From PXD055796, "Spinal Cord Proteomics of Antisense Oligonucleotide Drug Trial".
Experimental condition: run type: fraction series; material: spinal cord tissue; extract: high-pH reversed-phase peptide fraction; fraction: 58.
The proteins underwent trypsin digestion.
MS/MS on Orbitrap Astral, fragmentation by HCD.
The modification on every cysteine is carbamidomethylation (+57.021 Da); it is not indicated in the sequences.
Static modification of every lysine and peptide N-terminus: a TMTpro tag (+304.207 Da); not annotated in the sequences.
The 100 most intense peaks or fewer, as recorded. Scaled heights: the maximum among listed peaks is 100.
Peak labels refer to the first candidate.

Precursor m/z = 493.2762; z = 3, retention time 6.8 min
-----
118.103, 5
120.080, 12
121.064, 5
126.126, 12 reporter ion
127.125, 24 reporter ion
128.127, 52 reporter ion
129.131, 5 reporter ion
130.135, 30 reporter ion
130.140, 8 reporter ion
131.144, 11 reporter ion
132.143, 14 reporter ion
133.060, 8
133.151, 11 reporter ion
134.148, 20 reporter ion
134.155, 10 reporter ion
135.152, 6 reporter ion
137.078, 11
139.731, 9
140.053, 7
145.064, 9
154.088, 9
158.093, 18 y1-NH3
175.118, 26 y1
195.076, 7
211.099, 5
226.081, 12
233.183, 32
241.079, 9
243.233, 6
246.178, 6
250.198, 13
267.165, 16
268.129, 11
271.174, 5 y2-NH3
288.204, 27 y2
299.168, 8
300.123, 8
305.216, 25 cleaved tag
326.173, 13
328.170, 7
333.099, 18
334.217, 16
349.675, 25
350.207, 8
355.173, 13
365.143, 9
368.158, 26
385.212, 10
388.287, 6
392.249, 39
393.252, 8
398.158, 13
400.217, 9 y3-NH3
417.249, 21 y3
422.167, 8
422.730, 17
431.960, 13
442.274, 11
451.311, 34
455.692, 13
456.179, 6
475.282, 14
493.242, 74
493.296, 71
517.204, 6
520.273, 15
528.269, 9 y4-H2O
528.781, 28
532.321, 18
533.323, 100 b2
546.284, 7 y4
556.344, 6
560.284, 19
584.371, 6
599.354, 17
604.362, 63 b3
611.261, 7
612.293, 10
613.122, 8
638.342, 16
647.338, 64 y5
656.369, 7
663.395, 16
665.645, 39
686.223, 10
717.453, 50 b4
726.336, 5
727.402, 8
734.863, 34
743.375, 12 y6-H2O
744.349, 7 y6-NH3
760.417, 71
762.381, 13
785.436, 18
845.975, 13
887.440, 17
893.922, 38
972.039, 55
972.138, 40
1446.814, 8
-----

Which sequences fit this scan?
IDALNTEELR (almost certain)

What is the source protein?
Oxidation resistance protein 1 (OXR1, Q8N573), residues 664 to 673.

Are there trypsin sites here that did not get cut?
No, none.

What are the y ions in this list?
y1, y2, y3, y4 and y5.